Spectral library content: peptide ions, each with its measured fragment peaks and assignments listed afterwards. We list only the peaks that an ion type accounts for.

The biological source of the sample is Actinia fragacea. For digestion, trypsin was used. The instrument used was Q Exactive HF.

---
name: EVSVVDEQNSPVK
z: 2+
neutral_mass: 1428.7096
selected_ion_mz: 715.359
mz_values: [1015.50,201.12,916.43,1201.60,229.12,298.14,129.10,343.23,801.41,397.21,499.25,147.11,1114.57,211.11,316.15,430.26,544.31,102.05,299.13,101.07,415.21,130.09,672.36]
intensity_values: [1.000,0.902,0.807,0.598,0.421,0.411,0.326,0.308,0.286,0.280,0.244,0.236,0.205,0.167,0.165,0.139,0.131,0.124,0.118,0.112,0.093,0.075,0.073]
ann: ["y9","a2","y8","y11","b2","b3-H2O","y1-H2O","y3","y7","b4-H2O","y9-H2O++","y1","y10","b2-H2O","b3","y4","y5","a1","int(NSP)","imm Q","b4","y1-NH3","y6"]
Confidence: near certain

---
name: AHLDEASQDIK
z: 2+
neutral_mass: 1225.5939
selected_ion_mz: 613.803
mz_values: [209.10,1018.50,905.42,260.20,181.11,147.11,322.19,578.28,129.10,967.41,110.07,130.09,790.39,637.29,590.31,566.25,661.35,437.21,251.15,331.12,375.22,503.28,223.15,724.32,402.16,429.20,304.18,244.09,229.12,706.31,201.12,852.38,569.28,316.11,604.79,216.10,1000.49,888.40,198.09,887.41,242.19,101.07,358.16,102.05,1080.49,486.25,949.40,834.37,245.08]
intensity_values: [1.000,0.459,0.331,0.244,0.233,0.230,0.226,0.219,0.201,0.194,0.182,0.109,0.084,0.081,0.078,0.078,0.075,0.075,0.058,0.057,0.055,0.043,0.041,0.037,0.035,0.035,0.032,0.031,0.028,0.028,0.027,0.025,0.024,0.024,0.022,0.022,0.022,0.021,0.020,0.019,0.019,0.019,0.019,0.019,0.019,0.018,0.017,0.016,0.015]
ann: ["b2","y9","y8","y2","a2","y1","b3","y10++","y1-H2O","b9","imm H","y1-NH3","y7","b6","y5","b5","y6","b4","int(HL)","int(SQD)","y3","y4","int(HL-CO)","b7","int(ASQD)","int(LDEA)","b3-H2O","int(QD)","int(LD)","b7-H2O","int(LD-CO)","b8","y10-H2O++","int(DEA)","parent-H2O++","int(SQ)","y9-H2O","y8-H2O M+1","int(SQ-H2O)","y8-H2O","y2-H2O","imm Q","int(LDE)","imm E","b10","y4-NH3","b9-H2O","b8-H2O","int(DE)"]
Confidence: near certain